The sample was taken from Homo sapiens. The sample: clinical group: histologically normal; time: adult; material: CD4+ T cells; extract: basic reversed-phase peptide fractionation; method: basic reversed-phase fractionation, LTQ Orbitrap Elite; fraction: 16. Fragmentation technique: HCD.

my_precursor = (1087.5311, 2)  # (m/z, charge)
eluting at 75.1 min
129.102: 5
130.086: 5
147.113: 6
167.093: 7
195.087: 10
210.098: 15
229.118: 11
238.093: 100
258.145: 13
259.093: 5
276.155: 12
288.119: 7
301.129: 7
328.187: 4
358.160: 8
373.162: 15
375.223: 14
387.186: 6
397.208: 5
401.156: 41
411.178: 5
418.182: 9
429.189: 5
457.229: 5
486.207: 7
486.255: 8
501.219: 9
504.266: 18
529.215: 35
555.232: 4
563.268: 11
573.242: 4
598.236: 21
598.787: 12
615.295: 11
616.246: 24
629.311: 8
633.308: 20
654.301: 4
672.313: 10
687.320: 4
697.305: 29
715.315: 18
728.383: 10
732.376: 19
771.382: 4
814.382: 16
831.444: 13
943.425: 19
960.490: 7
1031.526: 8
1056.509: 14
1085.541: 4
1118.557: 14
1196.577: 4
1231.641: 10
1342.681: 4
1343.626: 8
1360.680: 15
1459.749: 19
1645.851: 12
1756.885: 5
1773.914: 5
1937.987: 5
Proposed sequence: (carb)-GHYQSVVELSAEVVEEVEK - 99%
Elemental formula: C94H148N24O35; Monoisotopic mass: 2173.0539 Da; Intensity explained: 90%; Bond coverage: 17 of 18; Source protein: CWF19-like protein 1 (CWF19L1, Q69YN2); Protein positions: 369-387; Organism: Homo sapiens; Measured neutral mass: 2173.048 Da; Residues whose order the peaks leave open: G1-H2
Peak labels:
- b2, 238.093
- b3, 401.156
- b4, 529.215
- b6-H2O, 697.305
- b5, 616.246
- b5-H2O, 598.236
- y5, 633.308
- y13, 1459.749
- y6, 732.376
- b8, 943.425
- b6, 715.315
- y4, 504.266
- b7, 814.382
- y12, 1360.680
- a2, 210.098
- a3, 373.162
- y10, 1118.557
- b9, 1056.509
- y3, 375.223
- y7, 831.444
- y2-H2O, 258.145
- y2, 276.155
- b11-H2O++, 598.787
- y15, 1645.851
- int(VE), 229.118
- y5-H2O, 615.295
- b10-H2O++, 563.268
- b12++, 672.313
- y11, 1231.641
- a4, 501.219
- int(VEE), 358.160
- y9, 1031.526
- y4-H2O, 486.255
- b12, 1343.626
- y8, 960.490
- int(SAE), 288.119
- int(HY), 301.129
- int(SAEV), 387.186
- y1, 147.113
- int(EVVE), 457.229
- y1-H2O, 129.102
- y1-NH3, 130.086
- int(HYQ), 429.189
- y16-NH3, 1756.885
- int(EE), 259.093
- y16, 1773.914
- y12-H2O, 1342.681
- a6, 687.320
- int(VVE), 328.187
- b11-H2O, 1196.577
- b14++, 771.382